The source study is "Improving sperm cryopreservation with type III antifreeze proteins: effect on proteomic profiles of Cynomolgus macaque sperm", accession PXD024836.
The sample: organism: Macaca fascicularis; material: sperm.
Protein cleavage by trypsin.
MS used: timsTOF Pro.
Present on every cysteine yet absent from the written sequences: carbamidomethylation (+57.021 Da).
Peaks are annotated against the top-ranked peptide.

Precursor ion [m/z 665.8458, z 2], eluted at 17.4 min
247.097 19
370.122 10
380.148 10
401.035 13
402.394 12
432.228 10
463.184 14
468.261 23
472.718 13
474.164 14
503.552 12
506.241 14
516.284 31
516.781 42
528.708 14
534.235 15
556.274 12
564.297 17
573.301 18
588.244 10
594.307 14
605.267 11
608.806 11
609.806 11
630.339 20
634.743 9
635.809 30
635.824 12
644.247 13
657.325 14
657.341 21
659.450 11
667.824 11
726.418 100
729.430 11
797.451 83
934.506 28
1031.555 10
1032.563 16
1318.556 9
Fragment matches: 726.418 (y6), 797.451 (y7), 934.506 (y8), 1031.555 (y9), 516.284 (y9^2), 573.301 (y10^2), 630.339 (y11^2), 534.235 (b5), 605.267 (b6), 472.718 (b9^2), 380.148 (b4-NH3), 588.244 (b6-NH3), 506.241 (a5), 657.341 (parent-NH3^2)
Assignment: ANNPHAPQNIVR
Match confidence: firm
Runners-up: n/a
Modified residues: none; Theoretical neutral mass: 1329.6902 Da; Error: -9.9 ppm; Intensity explained: 50%; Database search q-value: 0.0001; Neutral mass: 1329.677 Da; Cleavage: one end was not made by the enzyme; Order not fixed by the main ion series: P7-N9, I10-R12